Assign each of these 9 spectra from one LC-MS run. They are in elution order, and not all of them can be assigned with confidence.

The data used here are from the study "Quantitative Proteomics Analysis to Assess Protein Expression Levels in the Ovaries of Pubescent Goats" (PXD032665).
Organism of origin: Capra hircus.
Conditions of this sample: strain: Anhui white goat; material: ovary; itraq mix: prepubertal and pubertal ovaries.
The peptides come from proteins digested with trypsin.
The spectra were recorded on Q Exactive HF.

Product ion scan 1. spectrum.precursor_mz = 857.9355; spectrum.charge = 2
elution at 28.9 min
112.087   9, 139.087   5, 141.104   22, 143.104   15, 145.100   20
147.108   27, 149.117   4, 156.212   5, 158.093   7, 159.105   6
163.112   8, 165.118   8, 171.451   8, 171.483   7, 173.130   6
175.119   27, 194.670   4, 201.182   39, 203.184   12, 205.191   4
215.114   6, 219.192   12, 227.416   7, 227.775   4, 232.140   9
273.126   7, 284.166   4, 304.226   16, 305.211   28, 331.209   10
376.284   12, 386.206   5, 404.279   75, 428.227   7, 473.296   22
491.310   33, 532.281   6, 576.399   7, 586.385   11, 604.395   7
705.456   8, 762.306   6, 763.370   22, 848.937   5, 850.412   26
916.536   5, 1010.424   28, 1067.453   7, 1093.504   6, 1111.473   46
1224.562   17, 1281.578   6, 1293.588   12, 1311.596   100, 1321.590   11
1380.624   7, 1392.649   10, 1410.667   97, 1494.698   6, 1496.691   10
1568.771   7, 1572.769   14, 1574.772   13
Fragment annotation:
- y1, 175.119
- y2, 232.140
- y3, 331.209
- y5, 532.281
- y8, 763.370
- y9, 850.412
- y10, 1010.424
- y11, 1111.473
- y12, 1224.562
- y13, 1311.596
- b1, 404.279
- b2, 491.310
- b3, 604.395
- b4, 705.456
- y1-NH3, 158.093
- y2-NH3, 215.114
- y4-NH3, 428.227
- y13-H2O, 1293.588
- b2-H2O, 473.296
- b3-H2O, 586.385
- a1, 376.284
- a3, 576.399
- precursor-H2O++, 848.937
- imm. R-NH3, 112.087
- intact tag, 305.211
ID: [+304.2054]-VSITC[+57.0215]SGSSSNVGR
ID confidence: 75%

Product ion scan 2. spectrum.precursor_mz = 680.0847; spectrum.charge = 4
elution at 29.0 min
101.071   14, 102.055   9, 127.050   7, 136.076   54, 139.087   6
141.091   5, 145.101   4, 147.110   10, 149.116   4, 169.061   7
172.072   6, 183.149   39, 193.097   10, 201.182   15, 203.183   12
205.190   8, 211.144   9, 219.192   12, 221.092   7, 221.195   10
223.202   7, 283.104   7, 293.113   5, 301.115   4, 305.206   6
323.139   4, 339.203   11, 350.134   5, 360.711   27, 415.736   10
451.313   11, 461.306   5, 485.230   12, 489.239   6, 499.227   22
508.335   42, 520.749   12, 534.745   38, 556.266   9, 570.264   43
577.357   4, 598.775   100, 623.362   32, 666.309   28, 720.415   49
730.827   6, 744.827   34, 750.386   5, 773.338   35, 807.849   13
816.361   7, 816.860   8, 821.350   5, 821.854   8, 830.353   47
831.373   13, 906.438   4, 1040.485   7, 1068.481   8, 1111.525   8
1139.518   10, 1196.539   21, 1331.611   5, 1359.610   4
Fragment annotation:
- y1, 451.313
- y2, 508.335
- y3, 623.362
- y4, 720.415
- y4++, 360.711
- b1, 461.306
- b3, 750.386
- b5++, 499.227
- b6, 1068.481
- b6++, 534.745
- b7, 1139.518
- b7++, 570.264
- b8, 1196.539
- b8++, 598.775
- b9, 1359.610
- b10++, 744.827
- b11++, 773.338
- b12++, 830.353
- y17-NH3++, 1040.485
- b12-H2O++, 821.350
- b12-NH3++, 821.854
- a7, 1111.525
- a9, 1331.611
- precursor+++, 906.438
- int(GN), 172.072
- int(PI-CO), 183.149
- int(GY-CO), 193.097
- int(PI), 211.144
- int(GY), 221.092
- int(EGN-H2O), 283.104
- int(YE), 293.113
- int(EGN), 301.115
- int(PIQ), 339.203
- int(GYE), 350.134
- imm. Q, 101.071
- imm. E, 102.055
- imm. Y, 136.076
ID: [+304.2054]-RC[+57.0215]ESC[+57.0215]AAGYEGNPIQPN[+0.9840]GK[+304.2054]
ID confidence: 90%

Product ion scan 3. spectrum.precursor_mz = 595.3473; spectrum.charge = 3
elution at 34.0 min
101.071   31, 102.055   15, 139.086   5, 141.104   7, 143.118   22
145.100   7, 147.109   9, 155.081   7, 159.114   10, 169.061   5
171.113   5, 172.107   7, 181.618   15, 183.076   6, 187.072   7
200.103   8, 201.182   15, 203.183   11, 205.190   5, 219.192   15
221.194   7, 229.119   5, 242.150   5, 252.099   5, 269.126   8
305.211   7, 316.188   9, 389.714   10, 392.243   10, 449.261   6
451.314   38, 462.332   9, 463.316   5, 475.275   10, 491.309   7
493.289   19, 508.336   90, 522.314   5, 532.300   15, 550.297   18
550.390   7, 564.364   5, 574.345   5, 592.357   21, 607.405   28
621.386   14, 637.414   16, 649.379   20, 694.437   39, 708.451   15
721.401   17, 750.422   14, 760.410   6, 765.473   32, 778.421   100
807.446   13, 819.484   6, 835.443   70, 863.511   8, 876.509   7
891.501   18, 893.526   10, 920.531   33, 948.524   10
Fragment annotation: none made
ID: unassigned

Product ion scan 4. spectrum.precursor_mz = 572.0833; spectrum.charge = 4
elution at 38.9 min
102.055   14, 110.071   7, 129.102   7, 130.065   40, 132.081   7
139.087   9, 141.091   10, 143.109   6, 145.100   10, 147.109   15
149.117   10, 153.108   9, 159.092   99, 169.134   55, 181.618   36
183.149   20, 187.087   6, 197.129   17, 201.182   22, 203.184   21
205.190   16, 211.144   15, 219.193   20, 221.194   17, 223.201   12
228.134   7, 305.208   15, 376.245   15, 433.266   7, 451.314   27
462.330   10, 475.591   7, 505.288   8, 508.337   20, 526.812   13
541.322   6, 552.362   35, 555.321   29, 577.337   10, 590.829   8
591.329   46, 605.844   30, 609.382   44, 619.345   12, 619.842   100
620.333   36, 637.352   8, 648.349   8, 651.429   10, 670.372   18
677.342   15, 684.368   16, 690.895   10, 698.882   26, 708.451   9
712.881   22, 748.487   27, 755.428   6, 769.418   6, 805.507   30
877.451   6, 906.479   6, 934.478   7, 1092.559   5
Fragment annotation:
- y1, 451.314
- y2, 552.362
- y3, 651.429
- y4, 748.487
- b1, 376.245
- b2, 505.288
- b3, 677.342
- b4++, 555.321
- b5++, 619.842
- b6++, 712.881
- b7++, 769.418
- imm. E, 102.055
- imm. W, 159.092
- intact tag, 305.208
ID: [+304.2054]-AED[+57.0215]K[+304.2054]EWLPVTK[+304.2054]
ID confidence: 65%

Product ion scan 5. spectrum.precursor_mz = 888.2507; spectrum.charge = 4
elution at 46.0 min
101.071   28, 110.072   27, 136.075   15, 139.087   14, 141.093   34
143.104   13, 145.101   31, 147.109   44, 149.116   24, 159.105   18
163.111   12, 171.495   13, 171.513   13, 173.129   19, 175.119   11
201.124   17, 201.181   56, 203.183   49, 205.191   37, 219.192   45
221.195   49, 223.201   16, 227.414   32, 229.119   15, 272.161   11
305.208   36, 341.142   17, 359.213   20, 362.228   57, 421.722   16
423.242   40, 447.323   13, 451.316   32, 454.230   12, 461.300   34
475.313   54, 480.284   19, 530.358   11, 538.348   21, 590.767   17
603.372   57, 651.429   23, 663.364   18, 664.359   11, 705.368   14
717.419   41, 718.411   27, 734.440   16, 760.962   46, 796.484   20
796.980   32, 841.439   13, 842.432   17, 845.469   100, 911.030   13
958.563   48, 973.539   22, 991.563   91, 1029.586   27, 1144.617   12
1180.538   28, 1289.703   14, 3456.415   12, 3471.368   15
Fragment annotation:
- y1, 451.316
- y2, 538.348
- y3, 651.429
- y6, 991.563
- y8++, 760.962
- y9++, 796.484
- b1, 362.228
- b2, 475.313
- b3, 603.372
- b4, 717.419
- b5, 845.469
- b6, 958.563
- b7, 1029.586
- b8, 1144.617
- y6-H2O, 973.539
- a2, 447.323
- int(PQD), 341.142
- int(PQDL), 454.230
- imm. Q, 101.071
- intact tag, 305.208
- y9++ isotope, 796.980
ID: [+304.2054]-GLQNQIAN[+0.9840]SGLTVELDAPK[+304.2054]PQDLSK[+304.2054]
ID confidence: 85%

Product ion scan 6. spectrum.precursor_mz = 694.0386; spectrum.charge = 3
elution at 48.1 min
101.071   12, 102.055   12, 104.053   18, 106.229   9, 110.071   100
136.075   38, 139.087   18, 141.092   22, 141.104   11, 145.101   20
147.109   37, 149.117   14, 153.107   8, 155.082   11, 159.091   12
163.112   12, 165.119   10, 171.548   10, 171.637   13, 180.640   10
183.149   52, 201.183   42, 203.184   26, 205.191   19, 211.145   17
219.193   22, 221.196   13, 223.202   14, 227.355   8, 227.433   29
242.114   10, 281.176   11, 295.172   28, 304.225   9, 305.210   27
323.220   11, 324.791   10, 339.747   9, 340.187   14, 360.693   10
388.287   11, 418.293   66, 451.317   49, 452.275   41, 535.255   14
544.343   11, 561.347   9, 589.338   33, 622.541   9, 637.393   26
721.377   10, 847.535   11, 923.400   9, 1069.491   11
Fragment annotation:
- y1, 451.317
- y2, 637.393
- y4, 847.535
- b1, 452.275
- b2, 589.338
- b2++, 295.172
- b3++, 360.693
- b6, 1069.491
- b6++, 535.255
- a2, 561.347
- imm. E, 102.055
- imm. M, 104.053
- imm. H, 110.071
- imm. Y, 136.075
- imm. W, 159.091
- intact tag, 305.210
ID: [+304.2054]-FHMYEGYPLWK[+304.2054] picked at isotope +1
ID confidence: 99%

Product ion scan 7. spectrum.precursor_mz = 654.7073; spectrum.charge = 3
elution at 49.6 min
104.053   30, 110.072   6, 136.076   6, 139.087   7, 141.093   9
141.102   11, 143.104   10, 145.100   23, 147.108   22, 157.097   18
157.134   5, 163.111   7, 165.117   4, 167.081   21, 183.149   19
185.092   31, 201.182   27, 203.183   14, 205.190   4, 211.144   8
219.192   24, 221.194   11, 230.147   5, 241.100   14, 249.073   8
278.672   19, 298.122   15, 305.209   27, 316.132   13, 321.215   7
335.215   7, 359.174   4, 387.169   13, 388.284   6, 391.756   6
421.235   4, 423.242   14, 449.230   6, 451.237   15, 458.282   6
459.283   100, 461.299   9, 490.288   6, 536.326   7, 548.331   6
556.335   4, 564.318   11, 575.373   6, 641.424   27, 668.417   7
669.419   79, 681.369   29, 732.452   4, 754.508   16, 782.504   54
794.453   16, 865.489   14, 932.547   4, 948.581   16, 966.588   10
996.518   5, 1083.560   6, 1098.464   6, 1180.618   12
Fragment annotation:
- y2, 249.073
- y3, 681.369
- y4, 794.453
- y5, 865.489
- y7, 1083.560
- y8, 1180.618
- b2, 459.283
- b3, 556.335
- b4, 669.419
- b5, 782.504
- b7, 966.588
- b7-H2O, 948.581
- a4, 641.424
- a5, 754.508
- int(PSM-H2O), 298.122
- int(PSM), 316.132
- int(PSMA), 387.169
- int(ALK[+304.2054]D), 732.452
- int(PSMALK[+304.2054]), 932.547
- imm. M, 104.053
- intact tag, 305.209
ID: [+304.2054]-PGPLLPSMALK[+304.2054]DD
ID confidence: 99%

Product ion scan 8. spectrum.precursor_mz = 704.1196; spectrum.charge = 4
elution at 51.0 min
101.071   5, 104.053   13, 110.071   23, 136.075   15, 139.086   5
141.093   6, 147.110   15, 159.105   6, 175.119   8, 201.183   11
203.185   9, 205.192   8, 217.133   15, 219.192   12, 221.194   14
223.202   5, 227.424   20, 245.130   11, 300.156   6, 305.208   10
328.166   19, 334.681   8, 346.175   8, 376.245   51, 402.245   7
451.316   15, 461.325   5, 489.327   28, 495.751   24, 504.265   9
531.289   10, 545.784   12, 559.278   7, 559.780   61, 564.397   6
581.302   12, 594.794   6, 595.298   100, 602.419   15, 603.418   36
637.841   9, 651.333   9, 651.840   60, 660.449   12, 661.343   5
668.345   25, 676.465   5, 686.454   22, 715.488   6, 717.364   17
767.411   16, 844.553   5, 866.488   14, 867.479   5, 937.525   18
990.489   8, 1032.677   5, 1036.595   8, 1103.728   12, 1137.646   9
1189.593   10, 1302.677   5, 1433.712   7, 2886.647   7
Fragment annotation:
- y1, 175.119
- y3, 402.245
- y4, 531.289
- y5, 668.345
- y5++, 334.681
- y6, 767.411
- y7, 866.488
- y8, 937.525
- y9, 1036.595
- y10, 1137.646
- b6, 990.489
- b6++, 495.751
- y5-NH3, 651.333
- int(PFT-H2O), 328.166
- int(PFT), 346.175
- imm. Q, 101.071
- imm. M, 104.053
- imm. H, 110.071
ID: [+304.2054]-RPEMGDQ[-17.0265]ALM[+15.9949]PFTVAVVHEVQR
ID confidence: 15%
Lower-ranked matches: [+304.2054]-RPEM[+15.9949]GDQ[-17.0265]ALMPFTVAVVHEVQR, probability 10%; [+304.2054]-RPEMGDQ[-17.0265]ALMP[+15.9949]FTVAVVHEVQR, probability 5%
The doubt is over which residue is modified.

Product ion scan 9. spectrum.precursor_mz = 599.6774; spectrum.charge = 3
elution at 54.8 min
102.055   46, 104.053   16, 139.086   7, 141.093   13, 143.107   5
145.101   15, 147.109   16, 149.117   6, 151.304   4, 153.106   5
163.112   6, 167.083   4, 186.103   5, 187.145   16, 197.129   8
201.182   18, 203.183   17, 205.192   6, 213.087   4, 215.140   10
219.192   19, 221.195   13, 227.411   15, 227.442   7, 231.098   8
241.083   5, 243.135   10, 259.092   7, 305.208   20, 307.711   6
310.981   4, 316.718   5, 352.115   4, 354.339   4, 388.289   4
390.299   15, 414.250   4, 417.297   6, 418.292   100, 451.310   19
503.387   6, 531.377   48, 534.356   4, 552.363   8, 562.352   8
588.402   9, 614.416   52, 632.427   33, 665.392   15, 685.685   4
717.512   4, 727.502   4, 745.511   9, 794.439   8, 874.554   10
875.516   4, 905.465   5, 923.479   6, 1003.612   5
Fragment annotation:
- y1, 451.310
- y2, 534.356
- y3, 665.392
- y4, 794.439
- y5, 923.479
- b1, 418.292
- b2, 531.377
- b3, 632.427
- b4, 745.511
- b5, 874.554
- b6, 1003.612
- y5-H2O, 905.465
- b3-H2O, 614.416
- b4-H2O, 727.502
- a1, 390.299
- a2, 503.387
- a4, 717.512
- int(IT-CO), 187.145
- int(IT-H2O), 197.129
- int(IT), 215.140
- int(EE-CO), 231.098
- int(EE-H2O), 241.083
- int(LE), 243.135
- int(EE), 259.092
- imm. E, 102.055
- imm. M, 104.053
ID: [+304.2054]-LITLEEEMT[-18.0106]K[+304.2054]
ID confidence: 60%
Lower-ranked matches: [+304.2054]-LITLEEE[-18.0106]MTK[+304.2054], probability 10%
The doubt is over which residue is modified.